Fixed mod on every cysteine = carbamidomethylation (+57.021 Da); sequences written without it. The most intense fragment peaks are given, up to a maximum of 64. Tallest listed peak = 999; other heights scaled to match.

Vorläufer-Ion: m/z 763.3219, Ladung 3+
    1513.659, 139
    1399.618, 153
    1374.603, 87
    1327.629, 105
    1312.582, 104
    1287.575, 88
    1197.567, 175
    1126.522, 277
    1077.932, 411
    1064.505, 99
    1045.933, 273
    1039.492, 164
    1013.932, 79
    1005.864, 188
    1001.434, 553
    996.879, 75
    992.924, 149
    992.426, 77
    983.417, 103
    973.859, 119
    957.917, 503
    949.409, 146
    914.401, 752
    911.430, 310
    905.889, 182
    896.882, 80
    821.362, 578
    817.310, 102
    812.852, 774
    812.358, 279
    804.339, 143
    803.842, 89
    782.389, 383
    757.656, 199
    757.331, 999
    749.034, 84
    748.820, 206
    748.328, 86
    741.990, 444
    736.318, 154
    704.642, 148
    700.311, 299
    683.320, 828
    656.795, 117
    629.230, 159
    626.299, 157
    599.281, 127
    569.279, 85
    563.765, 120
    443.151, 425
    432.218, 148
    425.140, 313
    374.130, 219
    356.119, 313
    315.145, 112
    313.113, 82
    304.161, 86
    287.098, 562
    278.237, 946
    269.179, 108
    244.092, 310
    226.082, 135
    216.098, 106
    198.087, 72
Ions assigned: y2 304.161; y3 432.218; y4 569.279; y5 626.299; y6 683.320; y7 782.389; y8 911.430; y9 1039.492; y10 1126.522; y10^2+ 563.765; y11 1197.567; y11^2+ 599.281; y12 1312.582; y12^2+ 656.795; y13 1399.618; y13^2+ 700.311; y14 1513.659; y14^2+ 757.331; y15^2+ 821.362; y16^2+ 914.401; y17^2+ 957.917; y18^2+ 1001.434; b2 287.098; b3 374.130; y14-H2O^2+ 748.328; y14-NH3^2+ 748.820; y15-H2O^2+ 812.358; y15-NH3^2+ 812.852; y16-NH3^2+ 905.889; y17-NH3^2+ 949.409; y18-H2O^2+ 992.426; y18-NH3^2+ 992.924; b3-H2O 356.119; b4-H2O 443.151; b5-H2O 629.230; int QS-H2O 198.087; int QS 216.098; int WQ 315.145
Best hit: [+43.0058]-DQSSWQNSDASQEVGGHQER
Reliability: 0.99
Alternatives: none close
Mods: carbamylation on the N-terminus | Formula: C90H134N32O39 | Calculated mass: 2286.9486 Da | Explained intensity: 69% | Protein match: 182 kDa tankyrase-1-binding protein (TNKS1BP1, Q9C0C2) | Order not shown by the fragments: D1-Q2, E19-R20

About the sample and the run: This sample is of Homo sapiens origin. Digested with trypsin. The fragments were produced by HCD.